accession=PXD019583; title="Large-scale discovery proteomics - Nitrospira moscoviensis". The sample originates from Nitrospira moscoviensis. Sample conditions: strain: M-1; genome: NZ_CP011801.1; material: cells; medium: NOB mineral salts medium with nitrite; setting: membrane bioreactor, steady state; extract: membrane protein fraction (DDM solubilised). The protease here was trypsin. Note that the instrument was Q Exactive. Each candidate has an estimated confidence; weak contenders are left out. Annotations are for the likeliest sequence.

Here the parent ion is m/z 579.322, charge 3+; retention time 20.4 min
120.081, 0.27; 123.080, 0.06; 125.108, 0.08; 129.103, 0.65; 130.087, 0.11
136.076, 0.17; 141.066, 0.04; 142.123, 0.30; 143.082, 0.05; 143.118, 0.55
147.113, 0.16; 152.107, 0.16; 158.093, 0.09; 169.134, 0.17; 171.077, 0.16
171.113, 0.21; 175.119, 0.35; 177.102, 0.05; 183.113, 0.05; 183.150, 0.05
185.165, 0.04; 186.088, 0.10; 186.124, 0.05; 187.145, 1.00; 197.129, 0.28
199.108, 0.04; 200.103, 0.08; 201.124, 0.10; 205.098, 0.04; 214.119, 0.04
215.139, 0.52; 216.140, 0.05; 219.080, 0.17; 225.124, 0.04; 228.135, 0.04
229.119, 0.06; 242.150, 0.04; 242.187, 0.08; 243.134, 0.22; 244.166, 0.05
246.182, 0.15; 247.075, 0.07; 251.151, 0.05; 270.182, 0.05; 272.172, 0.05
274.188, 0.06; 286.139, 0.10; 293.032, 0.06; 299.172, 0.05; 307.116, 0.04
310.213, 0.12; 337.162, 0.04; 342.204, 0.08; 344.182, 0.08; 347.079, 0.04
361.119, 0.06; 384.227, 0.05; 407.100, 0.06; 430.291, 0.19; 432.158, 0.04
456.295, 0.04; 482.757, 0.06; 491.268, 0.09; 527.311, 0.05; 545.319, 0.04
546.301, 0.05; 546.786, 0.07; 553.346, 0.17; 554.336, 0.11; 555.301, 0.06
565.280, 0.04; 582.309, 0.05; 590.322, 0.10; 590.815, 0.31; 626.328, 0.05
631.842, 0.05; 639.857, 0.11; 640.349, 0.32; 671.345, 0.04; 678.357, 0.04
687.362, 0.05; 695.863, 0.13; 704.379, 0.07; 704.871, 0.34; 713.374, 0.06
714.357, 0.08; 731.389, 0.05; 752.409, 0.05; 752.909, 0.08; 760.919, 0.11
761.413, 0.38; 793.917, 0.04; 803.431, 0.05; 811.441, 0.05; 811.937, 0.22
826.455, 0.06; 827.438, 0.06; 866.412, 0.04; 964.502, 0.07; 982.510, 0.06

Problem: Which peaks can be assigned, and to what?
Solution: int(VA-CO) (143.118); y1-NH3 (158.093); int(VA) (171.113); y1 (175.119); a2 (187.145); b2-H2O (197.129); int(AQ) (200.103); int(EV-CO) (201.124); b2 (215.139); int(LE-H2O) (225.124); int(EV) (229.119); int(LE) (243.134); int(HL) (251.151); y2 (274.188); int(VAQ) (299.172); b3-H2O (310.213); int(AQH) (337.162); int(LEV) (342.204); int(TLE) (344.182); y3 (430.291); y8-NH3²⁺ (482.757); y8²⁺ (491.268); y4-H2O (527.311); y4 (545.319); y9-NH3²⁺ (546.786); y9²⁺ (555.301); y10²⁺ (590.815); y11-NH3²⁺ (631.842); y11²⁺ (640.349); y12-H2O²⁺ (695.863); y12²⁺ (704.871); y6-H2O (713.374); y6-NH3 (714.357); y6 (731.389); y13-H2O²⁺ (752.409); y13-H2O²⁺+i (752.909); y13²⁺ (761.413); y14-NH3²⁺ (803.431); y14²⁺ (811.937); y7-H2O (826.455); y7-NH3 (827.438); y8-NH3 (964.502)

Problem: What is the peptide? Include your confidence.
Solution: {"LTLEVAQHLGEN(+0.98)RVR": "98%"}

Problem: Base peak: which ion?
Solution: At m/z 187.145: a2, corresponding to the first 2 residues (LT), charge 1+, minus CO.

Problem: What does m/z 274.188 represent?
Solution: The peak at m/z 274.188 is the ion y2, which here means the last 2 residues (VR), charge 1+.

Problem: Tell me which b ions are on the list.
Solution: b2.